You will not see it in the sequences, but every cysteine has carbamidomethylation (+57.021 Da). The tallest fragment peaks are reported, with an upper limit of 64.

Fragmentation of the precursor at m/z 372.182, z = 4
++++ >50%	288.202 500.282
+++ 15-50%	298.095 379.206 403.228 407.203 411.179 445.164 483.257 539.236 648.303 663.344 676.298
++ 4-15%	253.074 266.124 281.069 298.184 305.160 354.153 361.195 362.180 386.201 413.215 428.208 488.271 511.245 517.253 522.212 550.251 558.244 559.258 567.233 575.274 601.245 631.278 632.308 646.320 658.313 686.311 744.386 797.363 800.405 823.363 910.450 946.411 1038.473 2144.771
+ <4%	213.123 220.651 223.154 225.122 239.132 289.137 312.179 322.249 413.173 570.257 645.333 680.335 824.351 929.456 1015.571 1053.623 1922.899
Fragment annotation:
288.202,y2 +IR
403.228,y3 +D
500.282,y4 +P
663.344,y5 +Y
800.405,y6 +H
445.164,b3 +FCH
558.244,b4 +I
686.311,b5 +Q
823.363,b6 +H
386.201,y3-NH3
483.257,y4-NH3
645.333,y5-H2O
646.320,y5-NH3
910.450,y7-H2O
658.313,a5
266.124,QH internal
298.095,CH internal
379.206,HIQ internal
411.179,CHI internal
539.236,CHIQ internal
Putative IDs:
1. FCHIQHYPDIR	0.99
Formula: C67H96N20O17S
Monoisotopic mass: 1484.6983 Da
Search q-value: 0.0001
Species: Mus musculus
Specificity: one end was not made by the enzyme
Order not fixed by the main ion series: F1-H3, I10-R11

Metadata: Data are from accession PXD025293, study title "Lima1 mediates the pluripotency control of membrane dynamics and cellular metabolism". The sample comes from Mus musculus. Sample conditions: treatment: proximity-dependent biotinylation of Lima1 interactors; extract: anti-biotin antibody enrichment of biotinylated peptides. The protein sample was treated with trypsin for digestion. The experiment used timsTOF Pro as its mass spectrometer. Charge deconvolution was applied to those fragments whose charge was readable.